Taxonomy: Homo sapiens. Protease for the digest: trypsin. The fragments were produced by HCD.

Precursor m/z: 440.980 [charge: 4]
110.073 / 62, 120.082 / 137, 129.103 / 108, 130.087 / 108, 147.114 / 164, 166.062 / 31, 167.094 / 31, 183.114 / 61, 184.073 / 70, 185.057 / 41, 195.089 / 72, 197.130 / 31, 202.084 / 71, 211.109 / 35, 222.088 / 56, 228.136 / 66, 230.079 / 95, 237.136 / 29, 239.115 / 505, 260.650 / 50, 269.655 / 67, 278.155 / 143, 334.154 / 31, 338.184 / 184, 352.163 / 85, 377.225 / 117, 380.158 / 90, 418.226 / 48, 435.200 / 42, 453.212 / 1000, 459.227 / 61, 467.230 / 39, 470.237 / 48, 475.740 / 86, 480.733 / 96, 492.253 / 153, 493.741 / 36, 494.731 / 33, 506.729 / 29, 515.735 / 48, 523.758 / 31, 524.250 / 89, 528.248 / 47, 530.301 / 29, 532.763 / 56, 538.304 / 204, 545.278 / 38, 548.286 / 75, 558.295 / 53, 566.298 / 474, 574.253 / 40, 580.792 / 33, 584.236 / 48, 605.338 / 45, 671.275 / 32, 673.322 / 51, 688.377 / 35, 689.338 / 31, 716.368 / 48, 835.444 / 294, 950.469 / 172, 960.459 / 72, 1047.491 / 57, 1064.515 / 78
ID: THVDILNDFTLDVMK (prob. 0.99)
PTMs: none
Monoisotopic mass: 1759.8815 Da
Backbone bonds with an ion: 9 of 14
Taxon: Homo sapiens
Fragment assignments: 147.114 is y(1), 278.155 is y(2), 377.225 is y(3), 492.253 is y(4), 605.338 is y(5), 239.115 is b(2), 338.184 is b(3), 453.212 is b(4), 566.298 is b(5), 129.103 is y(1)-H2O, 130.087 is y(1)-NH3, 688.377 is y(6)-H2O, 835.444 is y(7)-H2O, 418.226 is y(7)-H2O 2+, 950.469 is y(8)-H2O, 475.740 is y(8)-H2O 2+, 1064.515 is y(9)-H2O, 532.763 is y(9)-H2O 2+, 435.200 is b(4)-H2O, 548.286 is b(5)-H2O, 538.304 is a(5), 202.084 is ND-CO internal, 228.136 is LN internal, 230.079 is ND internal, 237.136 is HV internal, 352.163 is HVD internal, 110.073 is imm(H), 120.082 is imm(F)